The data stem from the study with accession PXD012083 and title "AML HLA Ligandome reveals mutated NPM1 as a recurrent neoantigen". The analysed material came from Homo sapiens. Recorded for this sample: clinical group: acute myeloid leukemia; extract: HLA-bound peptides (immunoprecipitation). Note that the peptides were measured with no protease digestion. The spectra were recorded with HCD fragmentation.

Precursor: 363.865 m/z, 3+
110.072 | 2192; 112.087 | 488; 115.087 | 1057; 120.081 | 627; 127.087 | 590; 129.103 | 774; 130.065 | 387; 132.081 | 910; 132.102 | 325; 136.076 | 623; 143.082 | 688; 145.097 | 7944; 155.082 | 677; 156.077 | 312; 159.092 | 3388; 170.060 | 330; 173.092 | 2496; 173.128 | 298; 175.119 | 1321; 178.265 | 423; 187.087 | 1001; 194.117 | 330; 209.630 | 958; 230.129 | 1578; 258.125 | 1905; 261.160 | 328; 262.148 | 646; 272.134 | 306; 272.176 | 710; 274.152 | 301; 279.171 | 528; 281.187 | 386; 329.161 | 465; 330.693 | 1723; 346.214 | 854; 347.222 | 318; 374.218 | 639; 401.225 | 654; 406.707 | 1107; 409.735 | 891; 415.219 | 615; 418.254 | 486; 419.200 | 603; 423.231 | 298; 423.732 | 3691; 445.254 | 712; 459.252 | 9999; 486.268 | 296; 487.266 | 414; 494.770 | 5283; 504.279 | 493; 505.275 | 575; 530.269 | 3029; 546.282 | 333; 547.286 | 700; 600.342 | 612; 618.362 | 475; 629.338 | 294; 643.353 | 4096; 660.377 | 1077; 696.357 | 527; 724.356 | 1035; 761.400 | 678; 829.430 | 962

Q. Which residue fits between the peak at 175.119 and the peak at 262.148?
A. The spacing of 87.029 matches serine (S), whose residue mass is 87.032.

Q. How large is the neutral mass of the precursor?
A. 1088.573 Da, the result of (m/z minus 1.00728) times 3.

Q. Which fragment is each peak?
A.
- 175.119: y1 +R
- 262.148: y2 +S
- 418.254: y3 +R
- 209.630: y3++
- 274.152: y4++ +E
- 660.377: y5 +I
- 330.693: y5++
- 423.732: y6++ +W
- 459.252: y7++ +A
- 494.770: y8++ +A
- 173.092: b2 +TA
- 401.225: y3-NH3
- 530.269: y4-NH3
- 643.353: y5-NH3
- 829.430: y6-NH3
- 415.219: y6-NH3++
- 155.082: b2-H2O
- 145.097: a2
- 115.087: int. AA-CO
- 143.082: int. AA
- 230.129: int. AW-CO
- 258.125: int. AW
- 329.161: int. AAW
- 486.268: int. IERS
- 112.087: immonium R-NH3
- 159.092: immonium W

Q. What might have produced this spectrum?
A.
1. TAAWIERSR [0.99]

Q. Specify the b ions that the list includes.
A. b2.

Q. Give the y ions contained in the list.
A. y1, y2, y3, y4, y5, y6, y7 and y8.